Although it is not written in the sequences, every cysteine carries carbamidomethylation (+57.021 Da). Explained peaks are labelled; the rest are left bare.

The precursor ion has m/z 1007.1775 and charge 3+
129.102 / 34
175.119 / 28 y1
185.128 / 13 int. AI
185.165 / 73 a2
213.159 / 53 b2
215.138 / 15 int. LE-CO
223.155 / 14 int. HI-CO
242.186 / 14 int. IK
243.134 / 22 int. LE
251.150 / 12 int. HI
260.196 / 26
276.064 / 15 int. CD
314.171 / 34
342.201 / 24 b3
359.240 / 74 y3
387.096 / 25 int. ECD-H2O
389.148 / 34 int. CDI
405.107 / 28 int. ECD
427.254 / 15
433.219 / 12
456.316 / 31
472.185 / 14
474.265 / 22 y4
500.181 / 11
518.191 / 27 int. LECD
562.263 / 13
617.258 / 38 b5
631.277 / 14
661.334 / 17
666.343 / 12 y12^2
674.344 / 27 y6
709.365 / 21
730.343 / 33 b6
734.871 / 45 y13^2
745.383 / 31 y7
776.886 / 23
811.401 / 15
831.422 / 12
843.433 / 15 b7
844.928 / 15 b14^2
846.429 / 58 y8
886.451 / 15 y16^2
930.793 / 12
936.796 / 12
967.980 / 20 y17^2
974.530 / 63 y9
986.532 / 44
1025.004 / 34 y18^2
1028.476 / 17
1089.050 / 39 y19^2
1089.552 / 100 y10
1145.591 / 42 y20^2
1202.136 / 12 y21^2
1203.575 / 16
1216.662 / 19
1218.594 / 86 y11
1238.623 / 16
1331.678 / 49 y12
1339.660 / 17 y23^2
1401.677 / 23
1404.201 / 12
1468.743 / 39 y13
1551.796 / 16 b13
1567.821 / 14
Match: VLECDIIKNYGFVHIEDKTAAEDAIR
Posterior probability: 99%
Alternative assignments: none in contention
Modifications: only the fixed ones; Molecular formula: C133H211N35O43S; Monoisotopic mass: 3018.5121 Da; Mass error: -0.5 ppm; Explained intensity: 73%; Backbone bonds with an ion: 19 of 25; Order taken from the database: V1-L2, C4-D5, G11-V13, A21-E22, A24-I25

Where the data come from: Sample origin: Homo sapiens. The protease used was trypsin. Ions fragmented via HCD.